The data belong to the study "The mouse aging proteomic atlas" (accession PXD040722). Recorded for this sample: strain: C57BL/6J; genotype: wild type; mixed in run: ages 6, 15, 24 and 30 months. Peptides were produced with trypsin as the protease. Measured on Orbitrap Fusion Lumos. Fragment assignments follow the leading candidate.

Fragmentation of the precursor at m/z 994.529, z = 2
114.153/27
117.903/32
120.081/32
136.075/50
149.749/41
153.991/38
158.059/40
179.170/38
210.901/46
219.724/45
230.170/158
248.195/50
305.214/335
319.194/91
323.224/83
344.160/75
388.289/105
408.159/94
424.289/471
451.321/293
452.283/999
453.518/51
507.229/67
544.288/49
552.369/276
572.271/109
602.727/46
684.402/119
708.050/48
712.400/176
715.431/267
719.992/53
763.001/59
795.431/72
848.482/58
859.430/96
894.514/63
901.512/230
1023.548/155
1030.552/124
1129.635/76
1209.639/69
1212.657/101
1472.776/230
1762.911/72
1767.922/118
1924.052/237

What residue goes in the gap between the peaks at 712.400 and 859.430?
The residue mass of methionine (M) with oxidation is 147.035, which matches the gap of 147.030.

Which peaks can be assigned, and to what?
452.283 = b1, 424.289 = a1, 305.214 = tag ion, 451.321 = y1, 552.369 = y2, 715.431 = y3, 901.512 = y4, 1472.776 = y9-CH4SO, 712.400 = b3, 1023.548 = b6-CH4SO, 1030.552 = y5, 684.402 = a3, 1212.657 = y7-CH4SO, 859.430 = b4, 408.159 = int. PYM(ox), 507.229 = int. PYM(ox)V, 136.075 = immonium Y, 120.081 = immonium F

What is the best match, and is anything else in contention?
1) (tmtpro)-FPYM(ox)VEWYTK(tmtpro) (0.99)

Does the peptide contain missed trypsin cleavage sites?
No missed sites.

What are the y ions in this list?
y1, y2, y3, y4 and y5.

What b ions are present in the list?
b1, b3 and b4.